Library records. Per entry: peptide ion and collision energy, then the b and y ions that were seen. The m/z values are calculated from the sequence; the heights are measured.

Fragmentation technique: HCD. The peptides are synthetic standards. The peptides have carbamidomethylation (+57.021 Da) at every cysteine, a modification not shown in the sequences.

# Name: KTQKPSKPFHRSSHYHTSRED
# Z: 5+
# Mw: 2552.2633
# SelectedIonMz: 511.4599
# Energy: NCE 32
m/z (Th),Relative intensity,ion
230.150,4,b2
358.208,8,b3
372.667,29,y6++
399.745,7,b7++
454.199,13,y7++
486.303,4,b4
506.221,17,y4
549.634,14,b14+++
585.936,89,y14+++
603.988,7,b15+++
628.635,16,y15+++
657.645,14,y16+++
670.388,5,b6
689.996,100,y17+++
732.695,24,y18+++
744.327,17,y6
756.340,9,y12++
823.947,9,b14++
829.875,5,y13++
878.401,34,y14++
942.448,7,y15++

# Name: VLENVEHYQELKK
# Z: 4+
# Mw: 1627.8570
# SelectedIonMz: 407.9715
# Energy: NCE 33
m/z (Th),Relative intensity,ion
147.113,100,y1
194.650,10,y3++
213.160,34,b2
275.208,64,y2
315.843,3,y7+++
342.202,2,b3
388.292,36,y3
404.732,7,y6++
456.245,6,b4
473.261,73,y7++
517.334,31,y4
537.783,41,y8++
587.317,38,y9++
644.338,57,y10++
708.859,34,y11++
808.456,62,y6
945.515,38,y7
1074.558,28,y8
1173.626,4,y9

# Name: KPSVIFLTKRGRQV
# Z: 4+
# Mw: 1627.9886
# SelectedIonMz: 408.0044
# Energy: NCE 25
m/z (Th),Relative intensity,ion
226.155,4,b2
313.187,2,b3
319.870,3,y8+++
368.893,11,y9+++
372.235,2,y6++
406.587,3,y10+++
412.255,34,b4
422.759,30,y7++
479.301,54,y8++
500.972,25,y13+++
525.340,16,b5
552.835,100,y9++
609.378,12,y10++
658.912,5,y11++
672.408,5,b6
702.428,7,y12++

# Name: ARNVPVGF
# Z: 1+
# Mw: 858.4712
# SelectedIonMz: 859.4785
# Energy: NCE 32
m/z (Th),Relative intensity,ion
228.146,17,b2
322.176,5,y3
342.188,32,b3
419.229,100,y4
441.257,20,b4
518.297,6,y5
637.378,6,b6
694.399,12,b7

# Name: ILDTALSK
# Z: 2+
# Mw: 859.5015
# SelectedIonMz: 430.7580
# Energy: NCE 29
m/z (Th),Relative intensity,ion
147.113,3,y1
227.175,15,b2
234.145,18,y2
342.202,3,b3
347.229,10,y3
418.266,6,y4
514.287,3,b5
519.314,18,y5
634.341,100,y6
747.425,62,y7

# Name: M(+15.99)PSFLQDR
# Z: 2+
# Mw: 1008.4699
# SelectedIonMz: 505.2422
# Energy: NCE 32
m/z (Th),Relative intensity,ion
175.119,39,y1
245.095,29,b2
290.146,17,y2
418.204,67,y3
431.725,37,y7++
531.289,58,y4
678.357,68,y5
765.389,100,y6
862.442,51,y7

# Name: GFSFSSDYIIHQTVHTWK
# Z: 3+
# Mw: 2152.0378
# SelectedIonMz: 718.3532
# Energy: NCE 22
m/z (Th),Relative intensity,ion
205.097,27,b2
292.129,15,b3
526.230,3,b5
713.385,9,y11++
770.899,6,y12++
771.415,6,y6
814.415,24,y13++
857.931,79,y14++
931.465,42,y15++
974.981,100,y16++
1036.532,3,y8